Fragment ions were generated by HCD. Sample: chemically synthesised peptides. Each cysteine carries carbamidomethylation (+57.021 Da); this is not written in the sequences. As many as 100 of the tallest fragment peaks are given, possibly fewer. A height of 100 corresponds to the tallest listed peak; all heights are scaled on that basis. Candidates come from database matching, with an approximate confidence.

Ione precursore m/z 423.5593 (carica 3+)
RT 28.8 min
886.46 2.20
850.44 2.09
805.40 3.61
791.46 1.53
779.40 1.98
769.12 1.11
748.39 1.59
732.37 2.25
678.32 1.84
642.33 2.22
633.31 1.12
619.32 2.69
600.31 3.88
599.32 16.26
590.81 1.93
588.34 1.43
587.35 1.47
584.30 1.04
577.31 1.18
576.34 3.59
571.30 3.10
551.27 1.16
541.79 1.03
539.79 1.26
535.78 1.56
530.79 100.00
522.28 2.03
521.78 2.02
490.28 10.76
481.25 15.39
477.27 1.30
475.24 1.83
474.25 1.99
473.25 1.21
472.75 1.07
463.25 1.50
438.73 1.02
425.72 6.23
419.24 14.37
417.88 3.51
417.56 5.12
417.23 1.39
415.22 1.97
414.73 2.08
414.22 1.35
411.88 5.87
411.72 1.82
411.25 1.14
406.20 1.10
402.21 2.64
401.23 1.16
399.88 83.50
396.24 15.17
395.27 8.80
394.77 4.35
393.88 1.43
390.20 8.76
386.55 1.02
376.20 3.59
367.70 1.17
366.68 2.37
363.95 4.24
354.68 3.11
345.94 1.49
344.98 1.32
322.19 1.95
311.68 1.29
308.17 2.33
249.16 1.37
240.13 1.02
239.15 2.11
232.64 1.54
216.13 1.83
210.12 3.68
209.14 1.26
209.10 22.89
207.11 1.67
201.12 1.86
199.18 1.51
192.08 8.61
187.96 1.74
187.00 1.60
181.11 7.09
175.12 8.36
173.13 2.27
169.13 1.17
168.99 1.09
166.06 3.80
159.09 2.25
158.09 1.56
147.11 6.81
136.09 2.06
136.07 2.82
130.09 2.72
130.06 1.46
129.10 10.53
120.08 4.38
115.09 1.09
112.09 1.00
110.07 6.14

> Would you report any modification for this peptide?
No modification to report.

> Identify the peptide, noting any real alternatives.
AHVRWEAPFR (prob. 0.99)

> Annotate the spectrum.
110.07 = imm(H), 112.09 = imm(R-NH3), 120.08 = imm(F), 158.09 = y1-NH3+, 159.09 = imm(W), 175.12 = y1+, 181.11 = a2+, 209.10 = b2+, 210.12 = y3++, 232.64 = b4++, 308.17 = b3+, 322.19 = y2+, 390.20 = b6++, 399.88 = y9+++, 401.23 = y3-H2O+, 402.21 = y3-NH3+, 417.56 = prec-H2O+++, 417.88 = prec-NH3+++, 419.24 = y3+, 425.72 = b7++, 472.75 = y7-NH3++, 473.25 = y4-NH3+, 481.25 = y7++, 490.28 = y4+, 521.78 = y8-H2O++, 522.28 = y8-H2O++ isotope, 530.79 = y8++, 571.30 = internal VRWE, 590.81 = y9-NH3++, 599.32 = y9++, 619.32 = y5+, 779.40 = b6+, 805.40 = y6+